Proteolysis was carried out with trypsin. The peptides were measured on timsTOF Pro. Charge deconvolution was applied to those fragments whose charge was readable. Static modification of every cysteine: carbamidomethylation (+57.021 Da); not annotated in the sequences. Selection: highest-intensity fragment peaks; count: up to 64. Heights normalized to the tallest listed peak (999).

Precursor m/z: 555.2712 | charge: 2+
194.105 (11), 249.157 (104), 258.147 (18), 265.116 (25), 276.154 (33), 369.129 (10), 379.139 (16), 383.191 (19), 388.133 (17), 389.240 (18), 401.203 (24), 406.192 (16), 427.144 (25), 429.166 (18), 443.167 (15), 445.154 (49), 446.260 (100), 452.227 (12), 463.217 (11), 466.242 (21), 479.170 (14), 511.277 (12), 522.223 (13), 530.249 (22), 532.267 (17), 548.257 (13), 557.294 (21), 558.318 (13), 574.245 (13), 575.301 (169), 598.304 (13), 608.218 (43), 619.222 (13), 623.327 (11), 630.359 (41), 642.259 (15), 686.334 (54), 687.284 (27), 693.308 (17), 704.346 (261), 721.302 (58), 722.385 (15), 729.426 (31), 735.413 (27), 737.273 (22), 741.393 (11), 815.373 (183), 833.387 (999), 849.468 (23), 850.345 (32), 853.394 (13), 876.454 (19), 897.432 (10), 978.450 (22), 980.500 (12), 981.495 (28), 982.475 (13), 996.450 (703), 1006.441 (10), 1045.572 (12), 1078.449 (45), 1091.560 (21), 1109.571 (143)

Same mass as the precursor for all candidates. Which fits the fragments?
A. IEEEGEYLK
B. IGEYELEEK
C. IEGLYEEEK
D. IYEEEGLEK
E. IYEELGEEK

The answer is D.

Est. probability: 0.99
Identified fragments: {"833.387": "y7", "996.450": "y8", "704.346": "y6", "815.373": "y7-H2O", "575.301": "y5", "249.157": "a2", "446.260": "y4", "721.302": "b6", "686.334": "y6-H2O", "445.154": "int EEEG", "276.154": "y2", "978.450": "y8-H2O", "557.294": "y5-H2O", "258.147": "y2-H2O", "389.240": "y3", "388.133": "int EEE", "693.308": "a6", "406.192": "b3"}